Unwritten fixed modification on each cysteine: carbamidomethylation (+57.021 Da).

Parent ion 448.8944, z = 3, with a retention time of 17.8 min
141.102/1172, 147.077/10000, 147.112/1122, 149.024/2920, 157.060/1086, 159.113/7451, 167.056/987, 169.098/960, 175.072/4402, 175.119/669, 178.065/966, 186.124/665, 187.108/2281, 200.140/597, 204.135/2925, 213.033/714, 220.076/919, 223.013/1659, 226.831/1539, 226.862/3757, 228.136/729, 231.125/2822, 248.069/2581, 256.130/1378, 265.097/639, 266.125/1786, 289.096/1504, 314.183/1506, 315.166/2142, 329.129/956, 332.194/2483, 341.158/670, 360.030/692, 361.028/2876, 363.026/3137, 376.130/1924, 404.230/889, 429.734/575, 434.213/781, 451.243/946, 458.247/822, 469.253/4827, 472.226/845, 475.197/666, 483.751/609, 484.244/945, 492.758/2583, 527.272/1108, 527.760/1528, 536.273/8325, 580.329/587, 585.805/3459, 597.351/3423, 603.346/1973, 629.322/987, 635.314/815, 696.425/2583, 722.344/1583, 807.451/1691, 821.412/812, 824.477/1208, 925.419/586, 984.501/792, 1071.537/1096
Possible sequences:
#1 SSVSCQVKHQGK, 99%
Formula: C54H93N19O19S; Precursor mass error: -0.2 ppm; Share of listed intensity explained: 61%; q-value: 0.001; Precursor neutral mass: 1343.661 Da; Residues the ladder does not order: Q6-V7
Peak labels: 147.112 = y1, 204.135 = y2, 332.194 = y3, 469.253 = y4, 597.351 = y5, 824.477 = y7, 984.501 = y8, 492.758 = y8^2, 1071.537 = y9, 536.273 = y9^2, 585.805 = y10^2, 629.322 = y11^2, 175.072 = b2, 186.124 = y2-H2O, 187.108 = y2-NH3, 314.183 = y3-H2O, 315.166 = y3-NH3, 451.243 = y4-H2O, 807.451 = y7-NH3, 404.230 = y7-NH3^2, 484.244 = y8-NH3^2, 527.272 = y9-H2O^2, 527.760 = y9-NH3^2, 157.060 = b2-H2O, 256.130 = b3-H2O, 147.077 = a2, 200.140 = int(QV-CO), 220.076 = int(SC-CO), 228.136 = int(QV), 248.069 = int(SC), 266.125 = int(HQ), 289.096 = int(CQ), 376.130 = int(SCQ), 475.197 = int(VSCQ)

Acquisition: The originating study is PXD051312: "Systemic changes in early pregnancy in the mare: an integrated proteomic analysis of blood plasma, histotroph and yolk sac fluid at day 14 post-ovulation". This one is from Equus caballus. Recorded for this sample: health: non-pregnant; time: day 14 post-ovulation. Peptides were generated by digestion with trypsin. Fragmentation type: HCD.